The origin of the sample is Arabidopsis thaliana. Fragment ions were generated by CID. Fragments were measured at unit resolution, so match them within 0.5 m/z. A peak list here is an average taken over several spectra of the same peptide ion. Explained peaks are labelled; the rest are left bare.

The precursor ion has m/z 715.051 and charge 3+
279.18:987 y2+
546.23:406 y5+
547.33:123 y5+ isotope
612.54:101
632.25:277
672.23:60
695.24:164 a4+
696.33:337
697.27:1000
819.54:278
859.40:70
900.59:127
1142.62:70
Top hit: (+304.21)-ATVFDVGFNQLTGPIPY
Confidence: uncertain, 60%
Other contenders: none of these (uncertain, 40%)